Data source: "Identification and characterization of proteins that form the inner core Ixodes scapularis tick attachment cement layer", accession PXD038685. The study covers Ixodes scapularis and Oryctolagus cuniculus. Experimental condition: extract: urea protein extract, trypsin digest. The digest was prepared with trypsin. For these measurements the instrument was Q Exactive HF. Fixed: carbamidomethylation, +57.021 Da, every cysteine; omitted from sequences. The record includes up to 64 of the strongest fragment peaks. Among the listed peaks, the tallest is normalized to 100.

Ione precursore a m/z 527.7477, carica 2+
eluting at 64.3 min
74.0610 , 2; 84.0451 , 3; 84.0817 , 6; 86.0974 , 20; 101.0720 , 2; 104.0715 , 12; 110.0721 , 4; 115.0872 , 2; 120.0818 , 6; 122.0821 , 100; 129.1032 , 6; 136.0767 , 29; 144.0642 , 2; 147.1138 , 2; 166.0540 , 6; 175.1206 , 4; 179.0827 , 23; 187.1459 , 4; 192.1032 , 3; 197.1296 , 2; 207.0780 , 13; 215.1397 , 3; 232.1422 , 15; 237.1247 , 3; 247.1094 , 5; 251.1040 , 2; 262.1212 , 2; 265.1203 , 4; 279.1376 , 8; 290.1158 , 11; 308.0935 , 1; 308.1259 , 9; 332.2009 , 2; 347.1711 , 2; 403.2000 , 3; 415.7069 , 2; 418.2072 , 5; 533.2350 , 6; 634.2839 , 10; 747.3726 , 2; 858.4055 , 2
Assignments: y1 +R 175.1206, y2 +G 232.1422, y3 +D 347.1711, y4 +A 418.2072, y5 +D 533.2350, y6 +T 634.2839, y7 +L 747.3726, b2 +SY 251.1040, b3 +G 308.1259, b3-H2O 290.1158, b4-H2O 403.2000, immonium T 74.0610, immonium L/I 86.0974, immonium Y 136.0767
ID: SYGLTDADGR
Estimated confidence: very strong
Modifications: none
Theoretical neutral mass: 1053.4727 Da
Explained intensity: 34%
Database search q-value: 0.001
Specificity: one end was not made by the enzyme